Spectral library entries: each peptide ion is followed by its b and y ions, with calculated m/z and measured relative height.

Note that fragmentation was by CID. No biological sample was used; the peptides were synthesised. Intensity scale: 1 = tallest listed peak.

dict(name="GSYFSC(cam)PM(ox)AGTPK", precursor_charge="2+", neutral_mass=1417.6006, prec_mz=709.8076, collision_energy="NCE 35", peaks=[(244.166, 0.230, "y2"), (308.124, 0.110, "b3"), (345.213, 0.100, "y3"), (359.184, 0.010, "y7++"), (402.235, 0.080, "y4"), (439.199, 0.020, "y8++"), (455.193, 0.180, "b4"), (473.272, 0.100, "y5"), (542.225, 0.170, "b5"), (556.249, 0.180, "y10++"), (620.307, 0.030, "y6"), (637.781, 0.410, "y11++"), (681.297, 0.010, "y12++"), (702.255, 0.150, "b6"), (717.360, 0.570, "y7"), (877.391, 0.690, "y8"), (946.343, 0.130, "b8"), (964.423, 1.000, "y9"), (1017.380, 0.120, "b9"), (1074.402, 0.100, "b10"), (1111.491, 0.270, "y10"), (1175.450, 0.390, "b11")])

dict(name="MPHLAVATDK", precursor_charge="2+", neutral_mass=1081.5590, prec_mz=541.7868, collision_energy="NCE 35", peaks=[(427.740, 1.000, "y8++"), (476.267, 0.030, "y9++"), (533.293, 0.050, "y5"), (604.330, 0.050, "y6"), (717.414, 0.030, "y7"), (854.473, 0.020, "y8")])

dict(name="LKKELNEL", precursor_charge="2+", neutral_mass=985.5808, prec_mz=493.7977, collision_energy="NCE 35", peaks=[(242.186, 0.170, "b2"), (261.145, 0.050, "y2"), (363.729, 0.040, "b6++"), (370.281, 0.040, "b3"), (375.187, 0.090, "y3"), (428.250, 1.000, "b7++"), (437.256, 0.700, "y7++"), (499.324, 0.040, "b4"), (612.408, 0.210, "b5"), (617.314, 0.050, "y5"), (726.451, 0.180, "b6"), (745.409, 0.880, "y6"), (855.493, 0.100, "b7"), (873.504, 0.090, "y7")])

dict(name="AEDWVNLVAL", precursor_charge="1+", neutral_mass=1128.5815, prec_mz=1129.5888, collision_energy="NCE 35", peaks=[(529.334, 0.020, "y5"), (601.262, 0.020, "b5"), (628.403, 0.030, "y6"), (715.305, 0.020, "b6"), (814.482, 0.010, "y7"), (828.389, 0.230, "b7"), (927.457, 1.000, "b8"), (929.509, 0.010, "y8"), (998.494, 0.590, "b9")])

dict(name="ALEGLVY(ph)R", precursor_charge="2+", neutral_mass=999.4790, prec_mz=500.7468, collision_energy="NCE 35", peaks=[(175.119, 0.080, "y1"), (185.128, 0.390, "b2"), (314.171, 0.160, "b3"), (315.654, 0.040, "y4++"), (371.193, 0.120, "b4"), (408.686, 0.670, "y6++"), (418.149, 0.580, "y2"), (465.228, 0.120, "y7++"), (484.277, 0.670, "b5"), (517.217, 1.000, "y3"), (583.345, 0.240, "b6"), (630.301, 0.200, "y4"), (687.323, 0.880, "y5"), (816.365, 0.690, "y6"), (826.375, 0.090, "b7")])

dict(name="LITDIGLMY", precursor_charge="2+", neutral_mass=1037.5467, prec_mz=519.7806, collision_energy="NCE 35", peaks=[(182.081, 0.290, "y1"), (227.175, 0.040, "b2"), (313.122, 0.280, "y2"), (328.223, 0.030, "b3"), (426.206, 0.040, "y3"), (443.250, 0.130, "b4"), (483.227, 0.890, "y4"), (556.334, 1.000, "b5"), (596.311, 0.090, "y5"), (613.356, 0.060, "b6"), (711.338, 0.030, "y6"), (726.440, 0.290, "b7"), (812.386, 0.070, "y7"), (857.480, 0.510, "b8")])

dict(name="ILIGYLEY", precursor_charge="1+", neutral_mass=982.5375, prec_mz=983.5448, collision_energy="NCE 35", peaks=[(311.124, 0.020, "y2"), (397.281, 0.010, "b4"), (424.208, 0.040, "y3"), (560.344, 0.630, "b5"), (587.271, 0.080, "y4"), (644.293, 0.190, "y5"), (673.428, 0.570, "b6"), (757.377, 0.530, "y6"), (802.471, 1.000, "b7"), (870.461, 0.010, "y7")])

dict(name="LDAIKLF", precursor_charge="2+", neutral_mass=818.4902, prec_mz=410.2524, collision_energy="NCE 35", peaks=[(166.086, 0.090, "y1"), (229.118, 0.590, "b2"), (279.170, 0.050, "y2"), (296.197, 0.020, "y5++"), (300.155, 0.140, "b3"), (520.349, 0.190, "y4"), (541.334, 0.020, "b5"), (591.386, 1.000, "y5"), (654.419, 0.100, "b6"), (706.413, 0.190, "y6")])

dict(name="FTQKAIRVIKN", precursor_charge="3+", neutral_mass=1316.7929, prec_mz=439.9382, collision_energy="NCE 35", peaks=[(133.061, 0.050, "y1"), (249.123, 0.150, "b2"), (261.156, 0.050, "y2"), (288.661, 0.050, "b5++"), (315.208, 0.050, "y5++"), (345.203, 0.025, "b6++"), (371.750, 0.050, "y6++"), (374.240, 0.050, "y3"), (377.182, 0.050, "b3"), (407.269, 0.250, "y7++"), (423.253, 0.375, "b7++"), (471.316, 0.325, "y8++"), (472.787, 0.075, "b8++"), (473.308, 0.075, "y4"), (505.277, 0.050, "b4"), (529.329, 0.350, "b9++"), (535.346, 0.225, "y9++"), (576.314, 0.125, "b5"), (585.870, 0.325, "y10++"), (593.377, 1.000, "b10++"), (813.531, 0.050, "y7"), (1057.652, 0.050, "b9")])

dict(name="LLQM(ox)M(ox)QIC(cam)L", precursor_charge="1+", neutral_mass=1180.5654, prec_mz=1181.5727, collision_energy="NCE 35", peaks=[(502.269, 0.040, "b4"), (533.275, 0.030, "y4"), (649.305, 0.130, "b5"), (680.311, 0.070, "y5"), (777.363, 0.260, "b6"), (827.346, 0.130, "y6"), (890.447, 1.000, "b7"), (955.405, 0.190, "y7"), (1050.478, 0.470, "b8"), (1068.489, 0.020, "y8")])

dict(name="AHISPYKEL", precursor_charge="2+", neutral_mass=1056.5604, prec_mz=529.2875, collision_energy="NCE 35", peaks=[(209.103, 0.890, "b2"), (261.145, 0.070, "y2"), (276.655, 0.030, "y4++"), (322.187, 0.770, "b3"), (389.239, 0.210, "y3"), (399.219, 0.030, "b7++"), (409.219, 0.260, "b4"), (425.239, 0.040, "y7++"), (463.740, 0.850, "b8++"), (493.769, 0.260, "y8++"), (506.272, 0.130, "b5"), (552.303, 0.040, "y4"), (649.356, 0.420, "y5"), (669.336, 0.280, "b6"), (736.388, 1.000, "y6"), (797.430, 0.390, "b7"), (849.472, 0.790, "y7"), (926.473, 0.060, "b8")])